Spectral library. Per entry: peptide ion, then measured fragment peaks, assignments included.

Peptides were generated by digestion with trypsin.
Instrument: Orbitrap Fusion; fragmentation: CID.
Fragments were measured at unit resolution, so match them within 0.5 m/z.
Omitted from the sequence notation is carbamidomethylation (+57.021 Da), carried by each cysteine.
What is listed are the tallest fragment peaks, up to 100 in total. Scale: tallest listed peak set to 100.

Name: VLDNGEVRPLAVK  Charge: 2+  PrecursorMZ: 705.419
213.04[10] b2+
246.06[11] y2+
282.33[9]
317.12[9] y3+
326.06[6]
328.37[7] b3+
405.46[6]
422.40[8]
442.15[11] b4+
499.03[7]
517.49[9]
525.16[6]
527.37[38] y5+
528.25[15] y5+ isotope
530.41[7]
531.15[7]
533.51[31]
535.79[7]
537.40[11]
541.88[100] y10++
543.13[16]
552.38[8]
569.10[8]
574.48[23]
582.77[42] b11++
583.49[26]
599.54[98] y11++
607.56[9]
611.29[12] b6-NH3+
616.34[6]
623.73[8]
632.35[10]
633.76[15]
642.27[16]
643.70[8]
647.30[20]
649.07[11]
650.27[15]
652.40[8]
655.88[38] y12++
661.41[25]
664.34[10]
666.27[6]
667.24[9]
668.99[9]
670.00[7]
671.45[13]
673.39[20]
678.55[18]
679.73[8]
683.49[41] y6+
684.67[22] y6+ isotope
687.36[52]
688.62[22]
692.47[12]
693.57[17]
696.44[35] precursor-H2O++
697.30[65] precursor-NH3++
723.40[6]
726.57[7]
743.07[12]
751.57[9]
764.54[6] y7-H2O+
766.51[8]
782.60[33] y7+
783.55[7] y7+ isotope
785.91[8]
795.20[6]
810.41[15]
814.77[17]
831.49[18]
834.40[7]
856.67[6]
866.36[9] b8-NH3+
870.52[7]
883.41[40] b8+
887.35[8]
906.37[8]
918.61[6]
920.44[15]
923.42[7]
933.34[7]
934.20[7]
942.20[8]
968.59[16] y9+
969.51[11] y9+ isotope
994.47[7]
1051.83[18]
1065.71[10] y10-NH3+ or a10+
1082.67[17] y10+
1093.59[11] b10+
1118.58[6]
1164.60[52] b11+
1165.74[9] b11+ isotope
1181.76[7]
1197.61[30] y11+
1198.56[11] y11+ isotope
1263.74[39] b12+
1264.77[23] b12+ isotope
1265.84[6]
Certainty: 99%

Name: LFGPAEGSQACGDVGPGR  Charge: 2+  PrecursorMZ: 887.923
298.34[5]
329.20[12] y3+
355.14[4]
386.24[47] y4+
387.34[3]
456.11[5]
468.05[4]
484.26[3]
485.38[39] y5+
486.27[11]
502.38[5]
514.22[4]
569.37[3]
572.74[3]
580.28[5]
582.16[5]
597.28[4] b6-H2O+
600.45[4] y6+
615.43[11] b6+
616.40[4] b6+ isotope
627.13[6]
645.22[3]
657.41[21] y7+
658.39[8] y7+ isotope
673.14[3]
692.85[3]
703.35[3]
707.94[4]
720.29[3]
723.36[4]
729.45[48] y15++
730.36[4]
738.65[3]
740.05[3]
741.45[4] b8-H2O+
749.23[14]
749.93[4]
758.05[100] y16++
759.13[6]
773.99[8]
789.20[3]
793.22[3]
797.40[5]
798.44[3]
812.86[3]
817.42[30] y8+
818.43[8] y8+ isotope
831.39[14] y17++
832.10[6]
837.95[3]
846.44[5]
849.74[10]
851.50[4]
852.16[3]
853.41[5]
855.79[5]
856.89[5]
860.59[6]
861.35[6]
867.00[6]
869.42[9] b9-H2O+
870.30[6] b9-H2O+ isotope
871.19[12]
875.28[5]
879.19[11] precursor-H2O++
900.46[3]
927.72[4]
932.31[6]
942.77[3]
958.44[7] b10+
959.32[5] b10+ isotope
960.47[3]
999.38[5]
1016.58[13] y10+
1017.46[4] y10+ isotope
1021.74[5]
1022.64[3]
1058.23[4]
1093.36[5]
1103.48[19] y11+
1104.53[8] y11+ isotope
1118.70[11] b11+
1146.56[3]
1160.58[55] y12+
1161.57[18] y12+ isotope
1162.81[5]
1223.82[5]
1272.33[9]
1289.47[15] y13+
1290.60[13] b13+
1291.44[7] b13+ isotope
1359.20[4]
1371.63[9] b14-H2O+
1372.97[3]
1389.52[27] b14+
1390.71[9] b14+ isotope
1446.79[5] b15+
1457.63[3] y15+
1514.67[6] y16+
1548.09[3]
Certainty: 99%

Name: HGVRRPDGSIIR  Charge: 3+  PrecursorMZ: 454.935
158.00[1]
175.14[9] y1+
195.13[1]
244.32[1]
271.08[2]
282.69[4]
288.19[2]
295.18[3]
303.89[10] b5++
319.86[2]
341.23[2]
344.03[1]
352.64[3]
361.11[8]
361.75[3]
367.20[5]
369.27[2]
370.43[3]
374.06[4]
379.19[2]
379.91[2]
385.36[5]
386.03[2]
387.88[2]
388.69[2]
391.82[2]
392.78[3]
397.19[2]
398.07[3]
398.76[2]
401.18[18] y3+
401.92[3]
402.79[5]
409.85[100] b7++
410.94[3]
423.79[2]
427.36[2]
429.19[2]
434.10[6]
435.09[25]
436.60[3]
438.11[16] b8++
438.87[15]
440.26[3]
441.03[14]
441.68[2]
443.08[10]
443.73[23]
445.55[7]
446.47[6]
449.22[32] precursor-H2O+++
472.95[2]
481.99[3]
485.72[1]
488.32[1]
491.49[2]
506.51[1]
514.18[1]
515.92[2]
523.54[1]
524.49[11]
526.72[2]
527.39[2]
528.44[2]
529.81[7]
538.33[22] b10++
539.16[3]
545.35[49] y5+
546.41[11] y5+ isotope
547.42[3]
555.21[2]
561.76[2]
563.59[1]
564.35[3]
572.28[3]
576.60[4]
581.00[19]
582.22[2]
583.44[5]
586.55[6]
587.40[2]
589.29[3]
592.46[4]
595.02[32] b11++
596.01[4]
599.30[3]
603.71[6]
604.95[33]
606.12[3]
607.37[1]
613.47[3]
619.37[1]
632.47[2]
633.46[1]
642.37[2]
664.33[2]
666.23[2]
733.39[2]
757.47[7] y7+
758.45[4] y7+ isotope
Certainty: 99%

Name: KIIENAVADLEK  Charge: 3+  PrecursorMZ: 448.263
185.08[4]
213.23[8]
288.08[6]
321.33[10]
335.14[21] b6++
335.79[6]
337.78[33] y6++
341.92[71]
342.83[23]
344.03[12]
345.15[13]
354.32[3]
355.44[4] b3+
356.22[3]
357.20[5]
360.37[3]
361.16[5]
362.24[20]
363.11[5]
367.24[5]
370.64[8]
373.43[7]
376.23[6]
377.12[5]
384.89[47] b7++
386.07[3]
392.28[5]
400.75[5]
403.12[4]
406.78[8]
412.00[4]
412.76[6]
414.78[20]
415.89[23]
416.84[6]
419.32[4]
420.30[13] b8++
421.12[4]
423.34[13]
425.58[6]
426.40[15]
427.16[4]
428.55[11]
429.97[24]
431.13[29]
432.13[81]
433.16[39]
434.37[29]
435.77[4]
436.85[18]
437.94[15]
439.04[45]
439.91[19]
471.57[21]
472.32[8]
473.21[3]
474.53[5]
480.24[3]
490.14[6]
491.06[3]
502.13[4]
504.38[11] y4+
522.37[5]
526.89[7]
531.15[4]
535.04[5]
535.98[12]
536.96[3]
542.34[5]
548.59[5]
558.44[5]
560.02[19]
560.92[10]
563.43[3]
564.21[3]
566.56[8]
570.40[4]
575.32[100] y5+
576.25[23] y5+ isotope
579.66[5]
581.51[4]
585.12[4]
586.14[3]
586.82[3]
598.40[17] b5+
599.32[4] b5+ isotope
634.34[5]
652.34[3]
669.44[50] b6+
670.41[12] b6+ isotope
674.39[36] y6+
675.41[8] y6+ isotope
682.54[7]
683.35[5]
684.49[6]
685.40[3]
711.34[4]
738.46[5]
739.42[4]
768.50[3] b7+
Certainty: 95%

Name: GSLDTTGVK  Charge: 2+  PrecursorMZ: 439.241
145.06[4] b2+
147.12[2] y1+
155.09[2]
175.15[2]
219.17[15]
229.14[1]
230.28[2]
233.09[2]
240.15[17] b3-H2O+
240.99[2]
246.31[1]
247.18[8]
258.10[3] b3+
261.22[1]
272.18[1]
303.27[5] y3+
304.19[4]
316.73[1]
332.27[1]
345.09[1]
345.87[2]
355.05[1]
358.29[6]
366.63[1]
367.24[37] y7++
367.90[12]
371.29[2]
373.13[9] b4+
374.30[2] b4+ isotope
375.20[7]
376.27[3]
383.03[1]
385.30[5]
391.24[12]
392.30[1]
394.96[2]
398.37[3]
399.33[2]
403.46[2]
404.36[5] y4+
407.03[3]
407.89[29]
410.97[5]
416.89[2]
417.63[2]
421.21[8]
421.82[8]
422.43[2]
424.02[2]
425.14[1]
427.37[3]
428.28[1]
430.38[100] precursor-H2O++
431.26[9]
456.33[1]
474.25[2]
484.46[1]
488.24[5] y5-NH3+
489.38[1] y5-NH3+ isotope
504.29[17]
505.29[17] y5+
506.34[4] y5+ isotope
541.41[1]
545.34[4]
546.35[1]
557.31[3] b6-H2O+
571.54[2]
575.32[2] b6+
580.70[1]
600.50[2]
601.40[1]
602.42[3] y6-H2O+
614.49[2]
615.34[2]
617.43[3]
618.31[3]
619.44[1]
620.35[57] y6+
621.35[16] y6+ isotope
622.28[3]
632.35[35] b7+
633.31[8] b7+ isotope
652.24[1]
657.54[1]
658.38[3]
713.35[5] b8-H2O+
714.41[1] b8-H2O+ isotope
715.49[2]
716.55[1]
731.43[8] b8+
732.54[4] b8+ isotope
733.42[28] y7+
734.44[12] y7+ isotope
735.28[1]
741.47[2]
Certainty: 99%